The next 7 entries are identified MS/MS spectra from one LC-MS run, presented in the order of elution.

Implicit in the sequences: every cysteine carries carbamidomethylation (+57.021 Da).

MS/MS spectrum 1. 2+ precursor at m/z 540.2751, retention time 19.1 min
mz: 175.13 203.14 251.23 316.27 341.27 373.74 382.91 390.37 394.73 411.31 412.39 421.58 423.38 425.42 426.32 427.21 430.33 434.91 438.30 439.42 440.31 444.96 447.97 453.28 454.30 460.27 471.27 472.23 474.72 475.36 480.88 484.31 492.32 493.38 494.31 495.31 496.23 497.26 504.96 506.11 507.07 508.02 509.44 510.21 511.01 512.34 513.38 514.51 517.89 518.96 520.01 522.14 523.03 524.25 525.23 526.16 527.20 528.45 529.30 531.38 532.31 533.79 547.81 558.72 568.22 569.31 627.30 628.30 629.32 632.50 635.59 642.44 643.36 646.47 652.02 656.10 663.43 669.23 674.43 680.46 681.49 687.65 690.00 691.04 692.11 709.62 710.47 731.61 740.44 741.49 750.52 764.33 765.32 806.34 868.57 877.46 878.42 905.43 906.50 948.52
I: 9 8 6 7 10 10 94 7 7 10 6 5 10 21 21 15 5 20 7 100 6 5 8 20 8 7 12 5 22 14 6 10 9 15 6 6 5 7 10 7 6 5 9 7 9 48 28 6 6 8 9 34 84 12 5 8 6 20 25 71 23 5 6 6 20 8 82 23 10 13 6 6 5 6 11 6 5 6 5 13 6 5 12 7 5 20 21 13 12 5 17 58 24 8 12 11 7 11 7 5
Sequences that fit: {"MALHDTHVR": "99%"}
Precursor mass error: +1.3 ppm
Matched intensity: 45%
Bonds covered: 8 of 8
Peptide ends: one end was not made by the enzyme
Annotated peaks: 175.13 = y1, 411.31 = y3, 512.34 = y4, 627.30 = y5, 764.33 = y6, 382.91 = y6++, 877.46 = y7, 439.42 = y7++, 948.52 = y8, 474.72 = y8++, 203.14 = b2, 316.27 = b3, 453.28 = b4, 568.22 = b5, 669.23 = b6, 806.34 = b7, 905.43 = b8, 495.31 = y4-NH3, 531.38 = precursor-H2O++, 454.30 = b4 13C, 569.31 = b5 13C, 628.30 = y5 13C, 765.32 = y6 13C, 878.42 = y7 13C, 906.50 = b8 13C

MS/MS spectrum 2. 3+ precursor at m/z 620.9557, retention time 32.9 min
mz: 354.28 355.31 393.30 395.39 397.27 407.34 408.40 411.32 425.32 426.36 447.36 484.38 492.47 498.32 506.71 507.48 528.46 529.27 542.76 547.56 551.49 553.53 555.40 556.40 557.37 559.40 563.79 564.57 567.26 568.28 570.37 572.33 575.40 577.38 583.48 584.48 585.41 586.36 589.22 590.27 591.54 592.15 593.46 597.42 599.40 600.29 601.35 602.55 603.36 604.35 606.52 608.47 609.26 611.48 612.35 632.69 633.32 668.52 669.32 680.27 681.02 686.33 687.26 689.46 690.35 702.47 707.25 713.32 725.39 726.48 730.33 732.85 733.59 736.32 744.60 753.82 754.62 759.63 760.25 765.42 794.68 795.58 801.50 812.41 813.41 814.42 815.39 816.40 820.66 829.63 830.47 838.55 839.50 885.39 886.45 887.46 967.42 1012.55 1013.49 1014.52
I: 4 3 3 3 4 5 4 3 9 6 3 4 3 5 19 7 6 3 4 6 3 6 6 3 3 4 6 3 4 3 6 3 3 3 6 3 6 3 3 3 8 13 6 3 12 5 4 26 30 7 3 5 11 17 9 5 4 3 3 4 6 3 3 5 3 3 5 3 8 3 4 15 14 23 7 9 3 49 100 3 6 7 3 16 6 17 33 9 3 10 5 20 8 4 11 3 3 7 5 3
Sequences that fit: {"SPSTQSYTDYM[Oxidation]VSLHK with an M+1 precursor": "90%"}
Matched intensity: 4%
Bonds covered: 4 of 15
Annotated peaks: 397.27 = y3, 730.33 = y6, 838.55 = y14++, 967.42 = b9

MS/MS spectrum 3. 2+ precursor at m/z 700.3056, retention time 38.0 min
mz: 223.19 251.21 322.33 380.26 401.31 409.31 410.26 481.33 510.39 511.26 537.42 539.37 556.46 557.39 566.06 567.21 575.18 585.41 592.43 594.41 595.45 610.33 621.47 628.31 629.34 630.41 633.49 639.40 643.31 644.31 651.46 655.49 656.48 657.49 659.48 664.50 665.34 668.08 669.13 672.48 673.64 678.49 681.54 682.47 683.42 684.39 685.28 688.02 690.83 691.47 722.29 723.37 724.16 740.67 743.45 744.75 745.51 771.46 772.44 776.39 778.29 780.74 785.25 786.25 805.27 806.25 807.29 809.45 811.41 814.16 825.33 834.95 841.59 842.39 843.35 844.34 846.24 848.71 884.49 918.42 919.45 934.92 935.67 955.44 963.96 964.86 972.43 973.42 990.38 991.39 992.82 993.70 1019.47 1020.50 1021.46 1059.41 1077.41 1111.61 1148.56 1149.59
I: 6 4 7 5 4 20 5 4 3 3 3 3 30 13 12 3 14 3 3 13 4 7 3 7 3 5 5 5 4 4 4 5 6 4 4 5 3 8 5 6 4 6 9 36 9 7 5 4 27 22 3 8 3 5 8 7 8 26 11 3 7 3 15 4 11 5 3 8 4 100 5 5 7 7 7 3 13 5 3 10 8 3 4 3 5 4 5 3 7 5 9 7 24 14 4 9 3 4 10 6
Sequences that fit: {"SYETM[Oxidation]SQFSFR with an M+1 precursor": "99%"}
Matched intensity: 35%
Bonds covered: 7 of 10
Annotated peaks: 322.33 = y2, 409.31 = y3, 556.46 = y4, 771.46 = y6, 918.42 = y7, 1019.47 = y8, 1148.56 = y9, 251.21 = b2, 380.26 = b3, 481.33 = b4, 628.31 = b5, 843.35 = b7, 990.38 = b8, 1077.41 = b9, 539.37 = y4-NH3, 610.33 = b5-H2O, 825.33 = b7-H2O, 972.43 = b8-H2O, 1059.41 = b9-H2O, 223.19 = a2, 690.83 = precursor-H2O++, 410.26 = y3 13C, 557.39 = y4 13C, 629.34 = b5 13C, 772.44 = y6 13C, 844.34 = b7 13C, 919.45 = y7 13C, 991.39 = b8 13C, 1020.50 = y8 13C, 1149.59 = y9 13C

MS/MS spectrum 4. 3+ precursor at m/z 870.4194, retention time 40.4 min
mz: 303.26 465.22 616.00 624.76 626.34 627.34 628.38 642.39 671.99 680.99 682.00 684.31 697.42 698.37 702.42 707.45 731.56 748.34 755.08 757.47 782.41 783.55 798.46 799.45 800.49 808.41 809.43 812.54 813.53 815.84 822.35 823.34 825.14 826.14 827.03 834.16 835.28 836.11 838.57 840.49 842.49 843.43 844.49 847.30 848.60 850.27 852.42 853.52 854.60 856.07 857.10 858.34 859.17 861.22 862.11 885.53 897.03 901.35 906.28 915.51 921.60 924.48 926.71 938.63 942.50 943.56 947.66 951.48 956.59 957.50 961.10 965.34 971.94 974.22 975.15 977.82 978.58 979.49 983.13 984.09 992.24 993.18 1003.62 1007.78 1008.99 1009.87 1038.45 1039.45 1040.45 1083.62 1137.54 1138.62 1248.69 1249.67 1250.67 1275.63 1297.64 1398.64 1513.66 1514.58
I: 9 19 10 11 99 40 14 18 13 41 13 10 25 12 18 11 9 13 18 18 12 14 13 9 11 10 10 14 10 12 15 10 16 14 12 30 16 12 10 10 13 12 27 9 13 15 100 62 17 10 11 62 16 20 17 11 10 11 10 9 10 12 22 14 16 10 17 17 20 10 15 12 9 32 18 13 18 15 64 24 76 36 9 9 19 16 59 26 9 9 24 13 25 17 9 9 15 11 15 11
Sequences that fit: {"LEARPYGDTGSTPYGTGSTAPPAWR with an M+1 precursor": "99%"}
Matched intensity: 30%
Bonds covered: 10 of 24
Annotated peaks: 626.34 = y5, 697.42 = y6, 798.46 = y7, 885.53 = y8, 942.50 = y9, 680.99 = y13++, 731.56 = y14++, 1003.62 = b9, 1248.69 = b12, 624.76 = b12++, 755.08 = b14++, 783.55 = b15++, 834.16 = b16++, 906.28 = b18++, 956.59 = b19++, 992.24 = b20++, 924.48 = y9-H2O, 983.13 = b20-H2O++, 627.34 = y5 13C, 698.37 = y6 13C, 943.56 = y9 13C, 1249.67 = b12 13C

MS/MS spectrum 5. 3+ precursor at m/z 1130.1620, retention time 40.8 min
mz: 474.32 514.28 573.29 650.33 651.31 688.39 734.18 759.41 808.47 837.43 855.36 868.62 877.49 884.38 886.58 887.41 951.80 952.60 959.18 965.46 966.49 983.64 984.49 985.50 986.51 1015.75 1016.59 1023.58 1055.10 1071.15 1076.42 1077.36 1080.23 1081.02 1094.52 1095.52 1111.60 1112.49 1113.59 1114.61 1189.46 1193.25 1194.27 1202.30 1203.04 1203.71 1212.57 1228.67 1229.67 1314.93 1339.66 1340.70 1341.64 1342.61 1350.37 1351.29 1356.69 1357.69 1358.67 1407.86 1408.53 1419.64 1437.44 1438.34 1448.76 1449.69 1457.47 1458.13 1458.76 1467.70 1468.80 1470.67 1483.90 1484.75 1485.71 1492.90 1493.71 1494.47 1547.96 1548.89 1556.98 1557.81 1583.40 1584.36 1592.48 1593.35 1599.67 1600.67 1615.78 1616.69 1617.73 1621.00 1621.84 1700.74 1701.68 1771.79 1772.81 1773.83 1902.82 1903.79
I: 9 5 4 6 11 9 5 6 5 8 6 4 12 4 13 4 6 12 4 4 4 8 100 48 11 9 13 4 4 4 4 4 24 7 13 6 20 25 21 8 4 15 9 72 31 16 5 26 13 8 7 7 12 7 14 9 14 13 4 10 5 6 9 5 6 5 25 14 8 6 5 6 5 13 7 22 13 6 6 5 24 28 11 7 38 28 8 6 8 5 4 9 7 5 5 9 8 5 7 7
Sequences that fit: {"RVEEPDEEPMEEETAMQQDEPQADVAQAGK with an M+2 precursor": "90%"}
Matched intensity: 58%
Bonds covered: 19 of 29
Annotated peaks: 474.32 = y5, 573.29 = y6, 688.39 = y7, 759.41 = y8, 1113.59 = y11, 1228.67 = y12, 1356.69 = y13, 1484.75 = y14, 808.47 = y15++, 959.18 = y18++, 1023.58 = y19++, 1437.44 = y26++, 514.28 = b4, 855.36 = b7, 1212.57 = b10, 1341.64 = b11, 1470.67 = b12, 1599.67 = b13, 1700.74 = b14, 1771.79 = b15, 886.58 = b15++, 1902.82 = b16, 1080.23 = b18++, 1350.37 = b23++, 1407.86 = b24++, 1457.47 = b25++, 1556.98 = b27++, 1592.48 = b28++, 1621.00 = b29++, 1339.66 = y13-NH3, 1467.70 = y14-NH3, 837.43 = b7-H2O, 877.49 = b15-H2O++, 1583.40 = b28-H2O++, 984.49 = b8 or y10, 1193.25 = b20-H2O++ or y22-H2O++, 1202.30 = y22++ or b20++, 1492.90 = b26++ or y27-H2O++, 1114.61 = y11 13C, 1229.67 = y12 13C, 1340.70 = y13-NH3 13C, 1342.61 = b11 13C, 1357.69 = y13 13C, 1468.80 = y14-NH3 13C, 1485.71 = y14 13C, 1600.67 = b13 13C, 1701.68 = b14 13C, 1772.81 = b15 13C, 1903.79 = b16 13C

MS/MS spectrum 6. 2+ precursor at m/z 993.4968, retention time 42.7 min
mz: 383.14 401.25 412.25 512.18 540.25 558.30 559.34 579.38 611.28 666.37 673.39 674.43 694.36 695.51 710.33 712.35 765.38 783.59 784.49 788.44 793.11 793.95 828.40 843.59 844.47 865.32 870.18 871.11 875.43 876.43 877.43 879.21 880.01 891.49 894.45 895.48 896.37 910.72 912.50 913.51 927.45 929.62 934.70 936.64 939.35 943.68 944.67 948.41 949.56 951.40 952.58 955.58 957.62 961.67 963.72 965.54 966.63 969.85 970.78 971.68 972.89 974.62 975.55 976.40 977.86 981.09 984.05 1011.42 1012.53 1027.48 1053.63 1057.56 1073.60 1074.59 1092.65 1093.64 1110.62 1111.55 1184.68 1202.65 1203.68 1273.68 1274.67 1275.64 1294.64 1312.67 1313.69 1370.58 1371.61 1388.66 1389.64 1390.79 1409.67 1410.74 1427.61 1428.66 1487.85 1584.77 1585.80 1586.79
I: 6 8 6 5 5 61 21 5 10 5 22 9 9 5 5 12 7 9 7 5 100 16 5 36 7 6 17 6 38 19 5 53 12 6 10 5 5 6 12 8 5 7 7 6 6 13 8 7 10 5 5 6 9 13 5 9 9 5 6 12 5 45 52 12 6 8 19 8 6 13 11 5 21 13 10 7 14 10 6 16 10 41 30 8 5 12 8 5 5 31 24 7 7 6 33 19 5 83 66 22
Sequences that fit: {"VEATPVDAEVVSDDPWKK with an M+1 precursor": "99%"}
Matched intensity: 70%
Bonds covered: 14 of 17
Annotated peaks: 558.30 = y4, 673.39 = y5, 788.44 = y6, 875.43 = y7, 974.62 = y8, 1073.60 = y9, 1202.65 = y10, 1273.68 = y11, 1388.66 = y12, 1487.85 = y13, 1584.77 = y14, 793.11 = y14++, 843.59 = y15++, 879.21 = y16++, 943.68 = y17++, 401.25 = b4, 712.35 = b7, 912.50 = b9, 1011.42 = b10, 1110.62 = b11, 1312.67 = b13, 1427.61 = b14, 1184.68 = y10-H2O, 383.14 = b4-H2O, 579.38 = b6-H2O, 694.36 = b7-H2O, 765.38 = b8-H2O, 894.45 = b9-H2O, 1092.65 = b11-H2O, 1294.64 = b13-H2O, 1409.67 = b14-H2O, 984.05 = precursor-H2O++, 559.34 = y4 13C, 674.43 = y5 13C, 695.51 = b7-H2O 13C, 876.43 = y7 13C, 895.48 = b9-H2O 13C, 913.51 = b9 13C, 1012.53 = b10 13C, 1074.59 = y9 13C, 1093.64 = b11-H2O 13C, 1111.55 = b11 13C, 1203.68 = y10 13C, 1274.67 = y11 13C, 1313.69 = b13 13C, 1389.64 = y12 13C, 1410.74 = b14-H2O 13C, 1428.66 = b14 13C, 1585.80 = y14 13C

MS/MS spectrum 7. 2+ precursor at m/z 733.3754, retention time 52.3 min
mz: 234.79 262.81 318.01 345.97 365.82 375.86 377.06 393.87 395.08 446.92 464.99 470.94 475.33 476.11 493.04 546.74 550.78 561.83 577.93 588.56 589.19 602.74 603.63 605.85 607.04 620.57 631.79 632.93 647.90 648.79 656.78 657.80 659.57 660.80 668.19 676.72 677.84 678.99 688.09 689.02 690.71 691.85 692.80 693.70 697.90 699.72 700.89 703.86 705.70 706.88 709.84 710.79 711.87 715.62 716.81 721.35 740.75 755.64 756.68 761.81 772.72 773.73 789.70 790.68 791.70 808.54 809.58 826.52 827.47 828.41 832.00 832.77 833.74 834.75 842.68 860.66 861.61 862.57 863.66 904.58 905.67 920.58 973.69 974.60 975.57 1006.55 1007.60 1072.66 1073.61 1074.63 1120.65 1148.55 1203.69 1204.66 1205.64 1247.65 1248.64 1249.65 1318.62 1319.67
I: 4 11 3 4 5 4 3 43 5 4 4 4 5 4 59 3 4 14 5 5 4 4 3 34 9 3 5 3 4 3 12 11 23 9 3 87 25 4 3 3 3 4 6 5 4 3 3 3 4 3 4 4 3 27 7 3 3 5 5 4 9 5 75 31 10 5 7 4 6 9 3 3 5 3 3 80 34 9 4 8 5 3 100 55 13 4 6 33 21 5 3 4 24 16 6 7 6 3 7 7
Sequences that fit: {"N[Deamidated]FMVIAIDDEVAK": "90%"}
Precursor mass error: +13.1 ppm
Matched intensity: 46%
Bonds covered: 6 of 12
Annotated peaks: 789.70 = y7, 860.66 = y8, 973.69 = y9, 1072.66 = y10, 1203.69 = y11, 493.04 = b4, 1319.67 = b12, 475.33 = b4-H2O, 589.19 = b5-NH3, 790.68 = y7 13C, 861.61 = y8 13C, 974.60 = y9 13C, 1073.61 = y10 13C, 1204.66 = y11 13C

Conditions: organism=Chlamydomonas reinhardtii. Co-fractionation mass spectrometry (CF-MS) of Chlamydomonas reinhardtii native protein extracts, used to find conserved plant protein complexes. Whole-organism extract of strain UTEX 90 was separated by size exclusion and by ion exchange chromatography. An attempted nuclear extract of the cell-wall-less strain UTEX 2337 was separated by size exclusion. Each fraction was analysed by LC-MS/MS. Conditions of this sample: run type: fraction series; material: whole cells; fraction: 50. The protease used was trypsin. Fragmentation: CID. Fragment masses are of low resolution, good to about 0.5 m/z.